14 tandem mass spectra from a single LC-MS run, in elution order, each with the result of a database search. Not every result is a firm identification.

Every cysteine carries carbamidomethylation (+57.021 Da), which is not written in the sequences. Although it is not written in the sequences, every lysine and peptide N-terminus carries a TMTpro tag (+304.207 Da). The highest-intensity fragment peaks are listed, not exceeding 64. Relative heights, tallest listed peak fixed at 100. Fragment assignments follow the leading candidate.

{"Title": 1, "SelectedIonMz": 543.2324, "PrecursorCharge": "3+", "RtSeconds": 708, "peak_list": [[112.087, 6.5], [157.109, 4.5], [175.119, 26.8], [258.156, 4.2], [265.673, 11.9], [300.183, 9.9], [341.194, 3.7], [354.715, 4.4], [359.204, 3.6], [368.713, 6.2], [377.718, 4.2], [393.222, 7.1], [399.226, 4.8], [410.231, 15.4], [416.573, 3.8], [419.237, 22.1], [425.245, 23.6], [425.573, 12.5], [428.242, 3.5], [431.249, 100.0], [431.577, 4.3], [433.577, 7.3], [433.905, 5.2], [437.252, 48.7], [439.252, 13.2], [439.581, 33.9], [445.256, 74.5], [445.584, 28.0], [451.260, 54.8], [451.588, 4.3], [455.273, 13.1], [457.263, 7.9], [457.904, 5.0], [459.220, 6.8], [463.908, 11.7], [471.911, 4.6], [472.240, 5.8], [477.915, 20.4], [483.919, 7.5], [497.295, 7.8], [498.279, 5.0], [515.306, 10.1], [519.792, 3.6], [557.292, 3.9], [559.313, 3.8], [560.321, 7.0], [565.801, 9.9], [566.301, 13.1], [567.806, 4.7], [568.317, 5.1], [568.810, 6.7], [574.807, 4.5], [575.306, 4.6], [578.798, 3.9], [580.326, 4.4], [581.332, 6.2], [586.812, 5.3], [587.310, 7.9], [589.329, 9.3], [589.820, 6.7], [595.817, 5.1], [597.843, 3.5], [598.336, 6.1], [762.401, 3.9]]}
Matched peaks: none
Sequences that fit: unassigned

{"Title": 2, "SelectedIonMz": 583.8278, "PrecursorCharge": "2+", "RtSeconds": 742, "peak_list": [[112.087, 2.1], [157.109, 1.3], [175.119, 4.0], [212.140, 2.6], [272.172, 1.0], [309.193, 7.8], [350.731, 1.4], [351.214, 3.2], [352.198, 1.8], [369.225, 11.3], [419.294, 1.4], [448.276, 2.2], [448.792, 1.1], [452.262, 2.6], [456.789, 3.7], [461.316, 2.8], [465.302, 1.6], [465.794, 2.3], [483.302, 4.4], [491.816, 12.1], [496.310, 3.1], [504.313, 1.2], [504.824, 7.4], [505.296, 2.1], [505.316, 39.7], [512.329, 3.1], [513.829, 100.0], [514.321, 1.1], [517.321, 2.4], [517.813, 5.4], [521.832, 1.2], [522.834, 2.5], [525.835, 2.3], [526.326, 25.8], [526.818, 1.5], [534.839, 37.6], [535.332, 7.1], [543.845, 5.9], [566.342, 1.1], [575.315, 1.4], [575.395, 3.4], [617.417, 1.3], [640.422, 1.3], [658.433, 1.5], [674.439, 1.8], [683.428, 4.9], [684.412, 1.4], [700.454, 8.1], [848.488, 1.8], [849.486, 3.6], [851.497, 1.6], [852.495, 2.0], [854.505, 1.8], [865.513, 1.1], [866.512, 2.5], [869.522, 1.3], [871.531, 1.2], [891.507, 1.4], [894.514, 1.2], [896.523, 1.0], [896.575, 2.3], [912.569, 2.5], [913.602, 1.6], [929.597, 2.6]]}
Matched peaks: 112.087 is Imm-R-NH3, 157.109 is y1-H2O, 175.119 is y1, 272.172 is y2, 351.214 is y3-H2O, 352.198 is y3-NH3, 369.225 is y3, 575.315 is precursor-NH3++
Sequences that fit:
1) FSTSAPPR, probability 35%

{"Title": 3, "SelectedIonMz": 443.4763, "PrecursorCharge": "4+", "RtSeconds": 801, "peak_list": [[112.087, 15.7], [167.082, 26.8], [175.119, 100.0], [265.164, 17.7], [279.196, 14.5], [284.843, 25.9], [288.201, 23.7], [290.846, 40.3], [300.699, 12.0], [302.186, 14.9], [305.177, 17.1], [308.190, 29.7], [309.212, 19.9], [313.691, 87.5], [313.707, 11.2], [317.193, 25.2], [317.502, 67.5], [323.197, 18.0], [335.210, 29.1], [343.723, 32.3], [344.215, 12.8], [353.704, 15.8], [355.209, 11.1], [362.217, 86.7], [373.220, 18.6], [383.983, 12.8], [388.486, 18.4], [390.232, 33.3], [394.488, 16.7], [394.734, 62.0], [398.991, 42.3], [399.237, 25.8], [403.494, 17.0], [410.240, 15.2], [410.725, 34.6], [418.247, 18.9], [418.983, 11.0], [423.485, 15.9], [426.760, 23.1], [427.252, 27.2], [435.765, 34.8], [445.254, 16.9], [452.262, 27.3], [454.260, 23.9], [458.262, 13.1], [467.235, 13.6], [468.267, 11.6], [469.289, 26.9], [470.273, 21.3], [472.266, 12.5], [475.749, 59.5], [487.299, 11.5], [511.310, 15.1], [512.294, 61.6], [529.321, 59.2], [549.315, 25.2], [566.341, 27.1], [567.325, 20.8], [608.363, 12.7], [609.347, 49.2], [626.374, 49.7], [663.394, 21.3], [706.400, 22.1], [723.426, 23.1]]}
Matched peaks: none
Sequences that fit: unidentified

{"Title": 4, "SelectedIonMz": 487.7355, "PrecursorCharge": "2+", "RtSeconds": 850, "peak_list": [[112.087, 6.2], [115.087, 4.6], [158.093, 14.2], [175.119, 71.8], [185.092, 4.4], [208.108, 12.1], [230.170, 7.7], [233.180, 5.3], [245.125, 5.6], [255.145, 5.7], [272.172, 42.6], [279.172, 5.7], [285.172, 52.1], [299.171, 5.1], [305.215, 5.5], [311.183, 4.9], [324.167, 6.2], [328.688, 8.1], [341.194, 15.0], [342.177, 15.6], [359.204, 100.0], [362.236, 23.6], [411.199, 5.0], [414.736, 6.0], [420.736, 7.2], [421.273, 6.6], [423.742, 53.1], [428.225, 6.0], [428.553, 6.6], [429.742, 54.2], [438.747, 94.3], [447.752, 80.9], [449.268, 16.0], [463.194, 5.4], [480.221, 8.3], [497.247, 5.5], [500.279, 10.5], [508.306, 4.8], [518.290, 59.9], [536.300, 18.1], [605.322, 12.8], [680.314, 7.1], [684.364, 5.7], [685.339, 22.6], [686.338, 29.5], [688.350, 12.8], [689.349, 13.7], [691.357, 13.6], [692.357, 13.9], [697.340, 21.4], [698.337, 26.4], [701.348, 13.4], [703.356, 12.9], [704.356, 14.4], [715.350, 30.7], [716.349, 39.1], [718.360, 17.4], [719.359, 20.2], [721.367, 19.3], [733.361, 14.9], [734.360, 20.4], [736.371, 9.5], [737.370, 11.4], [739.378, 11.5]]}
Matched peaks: none
Sequences that fit: no confident match

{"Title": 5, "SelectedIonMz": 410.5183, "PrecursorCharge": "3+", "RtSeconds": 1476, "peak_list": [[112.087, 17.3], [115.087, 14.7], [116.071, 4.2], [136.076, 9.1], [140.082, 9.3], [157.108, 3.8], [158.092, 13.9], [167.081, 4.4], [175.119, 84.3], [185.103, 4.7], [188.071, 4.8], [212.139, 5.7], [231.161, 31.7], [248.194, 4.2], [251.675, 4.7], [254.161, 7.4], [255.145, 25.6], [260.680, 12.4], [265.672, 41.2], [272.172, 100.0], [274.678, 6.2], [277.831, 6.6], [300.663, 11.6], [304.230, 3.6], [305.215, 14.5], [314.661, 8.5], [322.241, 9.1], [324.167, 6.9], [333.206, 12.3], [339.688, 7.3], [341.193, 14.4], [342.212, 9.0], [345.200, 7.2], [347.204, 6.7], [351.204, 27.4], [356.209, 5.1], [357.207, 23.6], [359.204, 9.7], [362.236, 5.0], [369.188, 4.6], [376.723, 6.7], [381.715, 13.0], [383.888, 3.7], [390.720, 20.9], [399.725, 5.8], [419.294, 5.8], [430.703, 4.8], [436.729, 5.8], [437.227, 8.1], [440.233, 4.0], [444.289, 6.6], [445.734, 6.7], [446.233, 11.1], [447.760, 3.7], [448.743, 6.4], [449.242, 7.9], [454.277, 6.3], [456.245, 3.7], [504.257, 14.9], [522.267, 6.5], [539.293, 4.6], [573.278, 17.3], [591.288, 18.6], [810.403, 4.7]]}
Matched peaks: none
Sequences that fit: no peptide assigned

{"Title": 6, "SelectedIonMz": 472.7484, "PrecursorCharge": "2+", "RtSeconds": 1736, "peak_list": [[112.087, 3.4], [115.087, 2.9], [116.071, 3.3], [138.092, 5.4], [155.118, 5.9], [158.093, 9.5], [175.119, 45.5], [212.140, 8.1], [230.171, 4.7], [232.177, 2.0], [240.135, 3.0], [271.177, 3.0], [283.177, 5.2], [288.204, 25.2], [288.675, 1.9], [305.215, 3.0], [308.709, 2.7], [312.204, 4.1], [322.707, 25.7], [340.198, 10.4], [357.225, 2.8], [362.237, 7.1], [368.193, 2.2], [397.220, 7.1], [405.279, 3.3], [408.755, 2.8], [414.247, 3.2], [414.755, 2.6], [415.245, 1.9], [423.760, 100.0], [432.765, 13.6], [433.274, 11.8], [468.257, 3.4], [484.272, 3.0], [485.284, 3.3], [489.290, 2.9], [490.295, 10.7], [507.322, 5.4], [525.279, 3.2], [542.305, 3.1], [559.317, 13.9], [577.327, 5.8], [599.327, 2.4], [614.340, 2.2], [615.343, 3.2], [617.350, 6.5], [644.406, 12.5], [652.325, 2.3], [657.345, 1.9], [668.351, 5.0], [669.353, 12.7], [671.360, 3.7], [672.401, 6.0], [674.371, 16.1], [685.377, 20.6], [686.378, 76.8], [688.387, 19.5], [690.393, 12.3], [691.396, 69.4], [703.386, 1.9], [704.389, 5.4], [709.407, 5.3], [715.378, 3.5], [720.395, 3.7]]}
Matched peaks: none
Sequences that fit: unassigned

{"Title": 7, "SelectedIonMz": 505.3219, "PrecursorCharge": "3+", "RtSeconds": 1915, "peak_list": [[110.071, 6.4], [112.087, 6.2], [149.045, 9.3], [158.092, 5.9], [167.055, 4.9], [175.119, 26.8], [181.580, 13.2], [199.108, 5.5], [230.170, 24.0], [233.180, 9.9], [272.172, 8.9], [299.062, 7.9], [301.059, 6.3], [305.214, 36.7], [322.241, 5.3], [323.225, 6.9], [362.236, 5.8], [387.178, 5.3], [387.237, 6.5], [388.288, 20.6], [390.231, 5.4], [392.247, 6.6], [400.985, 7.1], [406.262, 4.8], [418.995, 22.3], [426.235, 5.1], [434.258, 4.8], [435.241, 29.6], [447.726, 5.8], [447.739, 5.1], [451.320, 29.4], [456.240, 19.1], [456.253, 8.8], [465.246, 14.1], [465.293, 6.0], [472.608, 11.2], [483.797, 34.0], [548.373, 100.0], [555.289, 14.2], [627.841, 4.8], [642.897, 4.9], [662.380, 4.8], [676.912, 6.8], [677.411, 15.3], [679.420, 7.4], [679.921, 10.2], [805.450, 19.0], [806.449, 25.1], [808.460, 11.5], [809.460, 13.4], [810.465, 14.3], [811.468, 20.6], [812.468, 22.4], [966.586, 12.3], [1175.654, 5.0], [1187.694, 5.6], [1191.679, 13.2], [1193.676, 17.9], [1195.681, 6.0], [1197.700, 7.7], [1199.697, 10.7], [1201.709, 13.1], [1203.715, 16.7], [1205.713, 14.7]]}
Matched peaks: none
Sequences that fit: no confident match

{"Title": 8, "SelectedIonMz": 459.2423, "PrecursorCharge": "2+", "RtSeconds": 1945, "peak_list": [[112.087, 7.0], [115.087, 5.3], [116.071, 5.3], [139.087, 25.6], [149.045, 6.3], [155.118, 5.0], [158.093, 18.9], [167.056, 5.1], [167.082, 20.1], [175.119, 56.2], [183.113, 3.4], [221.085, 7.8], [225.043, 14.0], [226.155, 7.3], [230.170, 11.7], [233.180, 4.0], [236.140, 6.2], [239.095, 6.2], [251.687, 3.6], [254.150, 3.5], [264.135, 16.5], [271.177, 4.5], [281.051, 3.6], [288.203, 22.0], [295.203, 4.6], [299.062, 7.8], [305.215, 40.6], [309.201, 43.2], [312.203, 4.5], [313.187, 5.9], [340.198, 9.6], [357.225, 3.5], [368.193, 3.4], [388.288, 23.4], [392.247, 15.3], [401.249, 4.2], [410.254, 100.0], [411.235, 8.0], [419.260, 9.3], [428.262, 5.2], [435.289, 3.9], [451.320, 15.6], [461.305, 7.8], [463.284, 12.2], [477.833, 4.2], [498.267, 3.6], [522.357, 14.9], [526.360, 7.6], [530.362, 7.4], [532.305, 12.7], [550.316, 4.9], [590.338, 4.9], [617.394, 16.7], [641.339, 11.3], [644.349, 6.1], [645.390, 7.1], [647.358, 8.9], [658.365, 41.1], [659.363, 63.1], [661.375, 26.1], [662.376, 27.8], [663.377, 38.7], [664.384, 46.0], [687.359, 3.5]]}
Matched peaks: none
Sequences that fit: unassigned

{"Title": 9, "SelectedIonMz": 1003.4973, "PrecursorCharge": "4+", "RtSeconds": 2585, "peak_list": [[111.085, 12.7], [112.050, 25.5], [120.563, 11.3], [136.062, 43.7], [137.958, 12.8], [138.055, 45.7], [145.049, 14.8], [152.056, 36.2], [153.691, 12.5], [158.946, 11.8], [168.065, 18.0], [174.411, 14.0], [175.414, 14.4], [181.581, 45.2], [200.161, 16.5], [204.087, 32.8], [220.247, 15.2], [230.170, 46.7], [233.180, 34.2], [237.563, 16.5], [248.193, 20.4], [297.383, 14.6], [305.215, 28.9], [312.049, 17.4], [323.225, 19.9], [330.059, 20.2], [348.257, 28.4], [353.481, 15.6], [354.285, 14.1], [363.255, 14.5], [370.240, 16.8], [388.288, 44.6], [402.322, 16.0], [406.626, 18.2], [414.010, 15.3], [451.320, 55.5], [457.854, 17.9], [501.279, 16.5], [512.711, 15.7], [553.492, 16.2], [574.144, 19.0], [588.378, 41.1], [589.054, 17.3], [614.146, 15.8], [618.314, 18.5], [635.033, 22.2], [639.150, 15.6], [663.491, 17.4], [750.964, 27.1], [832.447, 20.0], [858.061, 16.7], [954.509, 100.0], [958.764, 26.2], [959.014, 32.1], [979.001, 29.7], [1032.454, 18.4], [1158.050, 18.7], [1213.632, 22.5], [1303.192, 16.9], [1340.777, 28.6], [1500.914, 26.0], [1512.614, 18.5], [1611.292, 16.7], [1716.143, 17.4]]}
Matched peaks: none
Sequences that fit: unassigned

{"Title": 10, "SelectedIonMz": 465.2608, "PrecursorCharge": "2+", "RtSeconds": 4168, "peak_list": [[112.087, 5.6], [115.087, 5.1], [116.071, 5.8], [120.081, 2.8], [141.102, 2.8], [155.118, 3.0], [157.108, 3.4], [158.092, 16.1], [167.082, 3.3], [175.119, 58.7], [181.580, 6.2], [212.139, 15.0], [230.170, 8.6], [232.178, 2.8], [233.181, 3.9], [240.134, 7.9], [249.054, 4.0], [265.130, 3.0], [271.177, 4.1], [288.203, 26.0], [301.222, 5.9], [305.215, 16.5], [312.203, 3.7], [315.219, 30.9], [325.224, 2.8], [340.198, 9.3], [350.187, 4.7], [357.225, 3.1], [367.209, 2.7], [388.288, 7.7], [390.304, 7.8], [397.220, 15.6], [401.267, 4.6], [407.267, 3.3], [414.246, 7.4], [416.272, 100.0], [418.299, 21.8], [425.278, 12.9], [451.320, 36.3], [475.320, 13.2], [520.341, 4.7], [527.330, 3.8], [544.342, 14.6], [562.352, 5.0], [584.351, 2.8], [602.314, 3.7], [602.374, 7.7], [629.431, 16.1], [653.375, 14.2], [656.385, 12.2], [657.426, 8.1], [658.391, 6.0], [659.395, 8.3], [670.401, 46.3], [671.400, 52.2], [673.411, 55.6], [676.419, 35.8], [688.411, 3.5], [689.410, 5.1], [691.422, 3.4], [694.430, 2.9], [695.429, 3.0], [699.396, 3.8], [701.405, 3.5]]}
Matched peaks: none
Sequences that fit: not identified

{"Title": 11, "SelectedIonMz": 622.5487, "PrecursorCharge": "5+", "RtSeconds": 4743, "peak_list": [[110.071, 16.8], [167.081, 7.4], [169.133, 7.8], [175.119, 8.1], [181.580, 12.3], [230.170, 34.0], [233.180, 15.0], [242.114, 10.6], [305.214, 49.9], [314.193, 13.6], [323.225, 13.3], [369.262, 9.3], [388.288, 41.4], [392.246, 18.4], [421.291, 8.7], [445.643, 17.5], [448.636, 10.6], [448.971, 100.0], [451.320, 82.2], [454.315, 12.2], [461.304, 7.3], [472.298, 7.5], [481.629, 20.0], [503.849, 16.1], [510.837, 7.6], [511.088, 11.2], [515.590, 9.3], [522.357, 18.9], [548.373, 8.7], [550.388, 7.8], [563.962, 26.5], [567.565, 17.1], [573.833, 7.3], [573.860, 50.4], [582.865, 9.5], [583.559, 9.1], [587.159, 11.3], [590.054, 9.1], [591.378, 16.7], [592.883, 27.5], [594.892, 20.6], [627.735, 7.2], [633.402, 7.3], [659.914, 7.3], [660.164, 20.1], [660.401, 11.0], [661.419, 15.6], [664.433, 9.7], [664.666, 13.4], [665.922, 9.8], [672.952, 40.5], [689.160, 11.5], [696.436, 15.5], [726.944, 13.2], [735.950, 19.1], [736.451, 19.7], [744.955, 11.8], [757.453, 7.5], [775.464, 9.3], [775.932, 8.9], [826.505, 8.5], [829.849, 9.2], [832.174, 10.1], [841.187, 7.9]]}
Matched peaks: 110.071 is Imm-H, 305.214 is cleaved tag, 392.246 is b1, 451.320 is y1, 522.357 is y2, 594.892 is y5++, 735.950 is y9-H2O++, 736.451 is y9-NH3++, 744.955 is y9++
Sequences that fit:
1) SCGS(ph)KVAGGAGGGVSKPHAK, probability 35%
2) SCGSKVAGGAGGGVS(ph)KPHAK, probability 25%

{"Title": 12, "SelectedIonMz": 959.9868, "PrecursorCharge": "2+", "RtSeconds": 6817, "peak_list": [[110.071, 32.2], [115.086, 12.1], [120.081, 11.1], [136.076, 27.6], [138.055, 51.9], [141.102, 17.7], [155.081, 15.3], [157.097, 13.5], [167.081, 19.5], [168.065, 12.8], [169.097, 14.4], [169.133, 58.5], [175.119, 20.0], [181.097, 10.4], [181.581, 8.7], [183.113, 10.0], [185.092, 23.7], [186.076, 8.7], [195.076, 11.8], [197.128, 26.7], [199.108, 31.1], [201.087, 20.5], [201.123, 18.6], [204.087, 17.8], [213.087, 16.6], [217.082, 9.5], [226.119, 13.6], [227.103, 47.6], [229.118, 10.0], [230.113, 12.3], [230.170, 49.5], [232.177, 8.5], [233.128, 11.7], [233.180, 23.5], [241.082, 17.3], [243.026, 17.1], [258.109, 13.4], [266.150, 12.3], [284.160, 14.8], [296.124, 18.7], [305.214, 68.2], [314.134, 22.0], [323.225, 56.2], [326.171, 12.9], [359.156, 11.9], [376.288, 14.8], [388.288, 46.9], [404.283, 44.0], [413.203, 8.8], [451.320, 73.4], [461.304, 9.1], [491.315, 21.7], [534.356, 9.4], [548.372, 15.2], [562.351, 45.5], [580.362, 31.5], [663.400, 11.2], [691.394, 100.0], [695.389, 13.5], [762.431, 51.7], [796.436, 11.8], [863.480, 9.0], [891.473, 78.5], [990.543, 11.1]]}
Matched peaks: none
Sequences that fit: unassigned

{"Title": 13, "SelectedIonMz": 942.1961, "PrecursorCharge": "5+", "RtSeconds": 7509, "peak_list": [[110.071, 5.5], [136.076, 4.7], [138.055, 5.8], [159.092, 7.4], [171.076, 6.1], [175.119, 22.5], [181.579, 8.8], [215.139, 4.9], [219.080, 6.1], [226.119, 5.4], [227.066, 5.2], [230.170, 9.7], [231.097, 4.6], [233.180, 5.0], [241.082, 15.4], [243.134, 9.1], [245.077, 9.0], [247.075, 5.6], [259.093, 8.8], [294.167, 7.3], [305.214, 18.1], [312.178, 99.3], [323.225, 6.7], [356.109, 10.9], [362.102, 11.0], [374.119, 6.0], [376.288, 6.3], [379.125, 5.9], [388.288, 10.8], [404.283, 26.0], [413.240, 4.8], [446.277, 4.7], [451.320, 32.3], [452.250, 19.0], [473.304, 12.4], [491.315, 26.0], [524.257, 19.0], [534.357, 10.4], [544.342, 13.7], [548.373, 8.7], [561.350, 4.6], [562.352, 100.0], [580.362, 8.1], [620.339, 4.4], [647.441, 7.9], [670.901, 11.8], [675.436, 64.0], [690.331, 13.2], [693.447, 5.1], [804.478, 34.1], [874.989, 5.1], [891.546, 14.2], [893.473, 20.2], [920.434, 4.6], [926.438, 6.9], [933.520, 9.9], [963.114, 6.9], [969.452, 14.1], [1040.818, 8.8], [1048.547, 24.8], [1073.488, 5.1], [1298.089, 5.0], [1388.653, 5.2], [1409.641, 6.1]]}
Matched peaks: none
Sequences that fit: unassigned

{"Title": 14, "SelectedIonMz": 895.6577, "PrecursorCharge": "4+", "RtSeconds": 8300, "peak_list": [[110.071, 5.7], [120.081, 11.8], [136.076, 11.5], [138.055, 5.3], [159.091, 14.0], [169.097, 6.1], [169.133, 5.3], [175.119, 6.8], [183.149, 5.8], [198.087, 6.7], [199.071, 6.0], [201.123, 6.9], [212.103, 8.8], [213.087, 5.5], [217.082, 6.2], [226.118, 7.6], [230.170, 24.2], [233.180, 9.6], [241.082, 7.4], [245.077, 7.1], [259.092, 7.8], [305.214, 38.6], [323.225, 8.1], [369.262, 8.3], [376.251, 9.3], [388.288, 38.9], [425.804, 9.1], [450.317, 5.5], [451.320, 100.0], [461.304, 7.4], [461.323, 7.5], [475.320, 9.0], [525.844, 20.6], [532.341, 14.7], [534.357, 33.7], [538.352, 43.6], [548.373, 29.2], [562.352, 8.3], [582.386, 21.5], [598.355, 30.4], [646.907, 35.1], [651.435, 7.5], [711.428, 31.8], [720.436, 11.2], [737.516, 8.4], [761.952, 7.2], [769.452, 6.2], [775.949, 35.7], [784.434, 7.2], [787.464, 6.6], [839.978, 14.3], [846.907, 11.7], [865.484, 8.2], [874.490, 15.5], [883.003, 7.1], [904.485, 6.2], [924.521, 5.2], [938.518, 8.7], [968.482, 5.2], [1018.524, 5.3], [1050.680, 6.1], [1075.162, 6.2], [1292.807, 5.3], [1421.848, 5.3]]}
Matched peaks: none
Sequences that fit: none found

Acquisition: Species sampled: Homo sapiens. Experimental condition: material: cortical organoids. Proteolysis: trypsin. Spectra were acquired by HCD fragmentation; the instrument was Orbitrap Fusion Lumos.